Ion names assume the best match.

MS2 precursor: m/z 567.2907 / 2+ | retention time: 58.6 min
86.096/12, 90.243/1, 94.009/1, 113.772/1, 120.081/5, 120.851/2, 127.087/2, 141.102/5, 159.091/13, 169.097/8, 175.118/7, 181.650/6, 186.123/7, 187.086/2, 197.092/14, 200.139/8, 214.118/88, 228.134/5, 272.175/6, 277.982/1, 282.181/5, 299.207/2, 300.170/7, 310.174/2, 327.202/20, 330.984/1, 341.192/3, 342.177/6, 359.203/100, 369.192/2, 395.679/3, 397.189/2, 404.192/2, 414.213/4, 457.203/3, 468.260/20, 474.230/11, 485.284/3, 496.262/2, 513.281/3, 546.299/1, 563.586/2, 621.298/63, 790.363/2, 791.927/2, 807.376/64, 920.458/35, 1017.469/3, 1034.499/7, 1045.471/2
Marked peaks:
y1+ +R 175.118
y3+ +PS 359.203
y4+ +D 474.230
y5+ +F 621.298
y6+ +W 807.376
y6++ 404.192
y7+ +L 920.458
y8+ +N 1034.499
b2+ +VN 214.118
b3+ +L 327.202
b4+ +W 513.281
y3-H2O+ 341.192
y3-NH3+ 342.177
y4-NH3+ 457.203
y6-NH3++ 395.679
y8-NH3+ 1017.469
b2-NH3+ 197.092
b3-NH3+ 310.174
a2+ 186.123
a3+ 299.207
a4+ 485.284
internal-NL-CO 200.139
internal-NL 228.134
internal-LW-CO 272.175
internal-LW 300.170
internal-NLW 414.213
immonium L/I 86.096
immonium F 120.081
immonium W 159.091
Best hit: VNLWFDPSR
Est. probability: 0.99
Also possible: none close
Mods: none
Molecular formula: C53H76N14O14
Error: +0.3 ppm
Matched intensity: 88%
Cleavages seen: 7 of 8
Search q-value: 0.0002
Residues the ladder does not order: P7-S8

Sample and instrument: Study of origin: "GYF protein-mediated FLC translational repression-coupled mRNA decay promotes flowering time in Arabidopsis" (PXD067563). The sample was taken from Arabidopsis thaliana. Conditions of this sample: material: seedlings; time: 1 week old; genotype: wild type; treatment: GFP-Trap pull-down; extract: GFP-Trap immunoprecipitate, on-bead digest. The peptides result from digestion with trypsin. These are HCD spectra acquired on Orbitrap Eclipse.